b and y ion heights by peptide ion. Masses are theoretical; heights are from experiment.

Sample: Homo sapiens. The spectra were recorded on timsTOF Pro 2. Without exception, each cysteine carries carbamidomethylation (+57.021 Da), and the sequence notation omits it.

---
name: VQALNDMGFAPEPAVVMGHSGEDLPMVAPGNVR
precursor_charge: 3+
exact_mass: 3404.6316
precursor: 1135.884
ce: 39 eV
mz_values: [299.171, 526.298, 542.305, 613.342, 641.325, 772.366, 789.888, 829.387, 883.919, 933.453, 940.503, 976.456, 1047.493, 1053.587, 1067.033, 1131.554, 1180.080, 1215.599, 1233.575, 1317.644, 1440.677, 1497.699, 1554.241]
intensity_values: [80.8, 44.4, 63.6, 65.7, 25.2, 55.6, 65.7, 23.2, 79.8, 46.5, 70.7, 66.7, 73.7, 39.4, 47.5, 62.6, 93.9, 100.0, 46.5, 51.5, 25.2, 31.3, 29.3]
assignment: ["b3", "b5", "y5", "y6", "b6", "b7", "y15²⁺", "b8", "y17²⁺", "y18²⁺", "y9", "b9", "b10", "y10", "y21²⁺", "y22²⁺", "y23²⁺", "y24²⁺", "b24²⁺", "y26²⁺", "y28²⁺", "y29²⁺", "y30²⁺"]

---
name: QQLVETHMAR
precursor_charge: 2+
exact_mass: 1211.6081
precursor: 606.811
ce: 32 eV
mz_values: [246.156, 257.124, 370.208, 377.197, 469.277, 514.255, 598.320, 615.303, 744.346, 836.426, 843.414, 956.498, 1038.504, 1084.557]
intensity_values: [20.0, 22.7, 14.6, 22.1, 24.5, 11.9, 42.1, 53.1, 100.0, 11.3, 37.3, 26.6, 8.1, 17.3]
assignment: ["y2", "b2", "b3", "y3", "b4", "y4", "b5", "y5", "y6", "b7", "y7", "y8", "b9", "y9"]

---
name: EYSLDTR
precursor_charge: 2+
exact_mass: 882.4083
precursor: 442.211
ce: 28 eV
mz_values: [276.167, 293.113, 391.194, 504.278, 591.310, 754.373]
intensity_values: [92.4, 16.5, 56.6, 36.8, 100.0, 23.1]
assignment: ["y2", "b2", "y3", "y4", "y5", "y6"]

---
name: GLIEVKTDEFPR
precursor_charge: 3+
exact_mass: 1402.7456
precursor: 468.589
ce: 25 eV
mz_values: [272.172, 419.240, 446.730, 496.264, 560.785, 617.327, 663.310, 764.357, 892.452, 991.521]
intensity_values: [100.0, 61.5, 89.0, 73.6, 65.9, 85.7, 54.9, 62.6, 57.1, 51.7]
assignment: ["y2", "y3", "y7²⁺", "y8²⁺", "y9²⁺", "y10²⁺", "y5", "y6", "y7", "y8"]

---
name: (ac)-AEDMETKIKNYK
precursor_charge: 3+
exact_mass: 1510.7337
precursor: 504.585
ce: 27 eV
mz_values: [310.176, 358.124, 424.219, 447.774, 512.295, 552.314, 577.816, 635.329, 665.398, 683.321, 699.850, 719.255, 793.493, 894.541, 1023.583]
intensity_values: [11.6, 31.7, 36.1, 39.8, 43.0, 37.4, 100.0, 71.9, 52.2, 22.5, 87.2, 11.6, 39.8, 53.4, 24.1]
assignment: ["y2", "b3", "y3", "y7²⁺", "y8²⁺", "y4", "y9²⁺", "y10²⁺", "y5", "b11²⁺", "y11²⁺", "b6", "y6", "y7", "y8"]